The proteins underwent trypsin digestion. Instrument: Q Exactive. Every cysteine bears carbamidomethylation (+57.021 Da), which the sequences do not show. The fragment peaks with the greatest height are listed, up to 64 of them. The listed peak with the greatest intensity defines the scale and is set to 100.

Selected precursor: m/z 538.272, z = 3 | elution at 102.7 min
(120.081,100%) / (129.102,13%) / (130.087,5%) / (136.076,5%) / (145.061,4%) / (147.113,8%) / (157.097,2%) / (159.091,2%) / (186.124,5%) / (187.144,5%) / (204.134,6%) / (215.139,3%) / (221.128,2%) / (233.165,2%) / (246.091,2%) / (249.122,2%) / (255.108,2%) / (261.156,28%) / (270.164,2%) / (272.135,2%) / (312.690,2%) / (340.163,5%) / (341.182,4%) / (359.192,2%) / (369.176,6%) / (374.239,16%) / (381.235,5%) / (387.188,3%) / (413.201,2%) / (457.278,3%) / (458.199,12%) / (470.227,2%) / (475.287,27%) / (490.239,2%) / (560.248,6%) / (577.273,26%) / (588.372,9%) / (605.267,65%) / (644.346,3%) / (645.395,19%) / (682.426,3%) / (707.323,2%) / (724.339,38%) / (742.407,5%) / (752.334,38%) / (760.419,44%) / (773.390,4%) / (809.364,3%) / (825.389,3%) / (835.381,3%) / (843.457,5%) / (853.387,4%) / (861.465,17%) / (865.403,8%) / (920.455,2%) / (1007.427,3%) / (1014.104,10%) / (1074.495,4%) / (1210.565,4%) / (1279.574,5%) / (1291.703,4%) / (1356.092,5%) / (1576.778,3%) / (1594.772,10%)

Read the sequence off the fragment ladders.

A neutral mass of 1611.794 Da follows from the precursor at m/z 538.272 with charge 3+.

Stepping through the y ions from the C-terminus, beginning from water plus a proton (19.018):
y1 147.113: +128.095 = K
y2 204.134: +57.021 = G
y3 261.156: +57.022 = G
y4 374.239: +113.083 = L/I
y5 475.287: +101.048 = T
y6 588.372: +113.085 = L/I
y7 645.395: +57.023 = G
y8 760.419: +115.024 = perhaps D
y9 861.465: +101.046 = T
Spacing between the final y ion and MH+: 751.34 = residues left unassigned

b ladder (N-terminus first), start = proton (1.007):
b2 272.135: +271.128 = a gap consistent with D + R
b 458.199: +186.064 = a gap consistent with W, or A + D, or E + G
b 605.267: +147.068 = F
b 752.334: +147.067 = F
b 853.387: +101.053 = T

Reading, N- to C-terminus: [271.128 Da][186.064 Da]FFT[115.024 Da]GLTLGGK (unresolved stretches are given as masses). L = Leu or Ile.

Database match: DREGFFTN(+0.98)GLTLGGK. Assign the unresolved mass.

The gap of 271.128 is DR, calculated 271.128.
The gap of 186.064 is EG, calculated 186.064.
The gap of 115.024 is N(+0.98), calculated 115.027.
The peptide's calculated mass is 1611.789 Da.

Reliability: 0.99
Matched peaks: 120.081 immonium F; 129.102 y1-H2O; 130.087 y1-NH3; 147.113 y1; 186.124 y2-H2O; 187.144 int. LT-CO; 204.134 y2; 215.139 int. LT; 221.128 int. FT-CO; 249.122 int. FT; 255.108 b2-NH3; 261.156 y3; 272.135 b2; 374.239 y4; 387.188 int. TN(+0.98)GL; 457.278 y5-H2O; 458.199 b4; 475.287 y5; 490.239 int. REGF; 577.273 a5; 588.372 y6; 605.267 b5; 645.395 y7; 724.339 a6; 742.407 y8-H2O; 752.334 b6; 760.419 y8; 825.389 a7; 835.381 b7-H2O; 843.457 y9-H2O; 853.387 b7; 861.465 y9; 1007.427 b9-H2O